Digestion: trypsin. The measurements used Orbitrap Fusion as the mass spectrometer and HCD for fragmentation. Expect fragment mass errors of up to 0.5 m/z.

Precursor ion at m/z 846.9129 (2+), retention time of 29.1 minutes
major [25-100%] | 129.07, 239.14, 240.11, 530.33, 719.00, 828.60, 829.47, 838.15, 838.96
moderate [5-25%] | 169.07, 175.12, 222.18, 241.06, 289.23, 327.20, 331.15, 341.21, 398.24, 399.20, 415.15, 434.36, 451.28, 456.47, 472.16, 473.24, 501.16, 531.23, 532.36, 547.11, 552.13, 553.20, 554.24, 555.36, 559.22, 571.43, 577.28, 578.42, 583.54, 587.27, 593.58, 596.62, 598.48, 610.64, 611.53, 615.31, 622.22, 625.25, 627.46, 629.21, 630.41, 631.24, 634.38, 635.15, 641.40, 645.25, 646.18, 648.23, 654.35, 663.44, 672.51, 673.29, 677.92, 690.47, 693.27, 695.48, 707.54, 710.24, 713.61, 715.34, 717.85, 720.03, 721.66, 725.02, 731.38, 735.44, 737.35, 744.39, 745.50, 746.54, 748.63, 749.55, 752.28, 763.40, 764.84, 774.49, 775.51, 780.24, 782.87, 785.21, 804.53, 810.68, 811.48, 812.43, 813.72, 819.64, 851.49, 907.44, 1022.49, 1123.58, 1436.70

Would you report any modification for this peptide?
The answer is no.

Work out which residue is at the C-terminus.
R, arginine.

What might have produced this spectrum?
QKPTDTDYVDAQGVR, probability 99%

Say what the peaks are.
m/z 175.12: y1
m/z 331.15: y3
m/z 530.33: y5
m/z 645.25: y6
m/z 744.39: y7
m/z 907.44: y8
m/z 1022.49: y9
m/z 1123.58: y10
m/z 1436.70: y13
m/z 719.00: y13++
m/z 782.87: y14++
m/z 239.14: b2-H2O
m/z 552.13: b5-H2O
m/z 553.20: b5-NH3
m/z 654.35: b6-NH3
m/z 838.15: p-H2O++
m/z 531.23: y5 iso1
m/z 745.50: y7 iso1